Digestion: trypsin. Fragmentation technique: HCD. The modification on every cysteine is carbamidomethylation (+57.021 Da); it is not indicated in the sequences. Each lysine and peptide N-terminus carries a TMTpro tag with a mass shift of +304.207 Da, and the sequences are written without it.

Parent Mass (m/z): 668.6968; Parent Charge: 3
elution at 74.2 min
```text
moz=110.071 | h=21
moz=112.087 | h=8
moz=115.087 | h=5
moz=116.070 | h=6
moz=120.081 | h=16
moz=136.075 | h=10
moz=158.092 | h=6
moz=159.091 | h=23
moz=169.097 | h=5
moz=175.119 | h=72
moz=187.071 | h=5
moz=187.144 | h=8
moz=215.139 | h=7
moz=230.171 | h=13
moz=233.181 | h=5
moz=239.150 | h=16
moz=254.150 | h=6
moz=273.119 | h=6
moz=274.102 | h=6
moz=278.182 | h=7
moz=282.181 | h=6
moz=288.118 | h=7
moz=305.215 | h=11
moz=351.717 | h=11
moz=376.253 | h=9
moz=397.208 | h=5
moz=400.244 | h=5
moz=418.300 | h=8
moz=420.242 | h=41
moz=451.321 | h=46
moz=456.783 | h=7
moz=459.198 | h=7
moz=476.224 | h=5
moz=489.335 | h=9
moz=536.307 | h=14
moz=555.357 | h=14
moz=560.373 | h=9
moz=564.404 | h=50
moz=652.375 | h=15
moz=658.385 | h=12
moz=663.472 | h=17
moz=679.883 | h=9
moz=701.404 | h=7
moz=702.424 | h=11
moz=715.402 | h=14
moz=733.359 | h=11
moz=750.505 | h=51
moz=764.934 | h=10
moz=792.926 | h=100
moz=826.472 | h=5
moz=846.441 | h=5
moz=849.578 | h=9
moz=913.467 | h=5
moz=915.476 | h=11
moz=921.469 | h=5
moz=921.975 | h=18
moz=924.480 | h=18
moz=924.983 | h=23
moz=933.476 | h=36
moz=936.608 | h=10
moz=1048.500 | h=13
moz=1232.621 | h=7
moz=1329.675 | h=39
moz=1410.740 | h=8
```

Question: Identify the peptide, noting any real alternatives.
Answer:
1. DVRPALDSLSAVWDR: firm, 99%

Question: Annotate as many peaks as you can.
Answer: 112.087 immonium R-NH3 | 158.092 y1-NH3 | 159.091 immonium W | 169.097 int. PA | 175.119 y1 | 273.119 y2-NH3 | 282.181 int. PAL | 305.215 intact tag | 397.208 int. PALD | 420.242 b1 | 459.198 y3-NH3 | 476.224 y3 | 536.307 b7^2 | 658.385 b3-NH3 | 679.883 b10^2 | 715.402 b11^2 | 733.359 y6 | 764.934 b12^2 | 792.926 y14^2 | 826.472 b5-NH3 | 846.441 y7 | 933.476 y8 | 1048.500 y9 | 1232.621 y11 | 1329.675 y12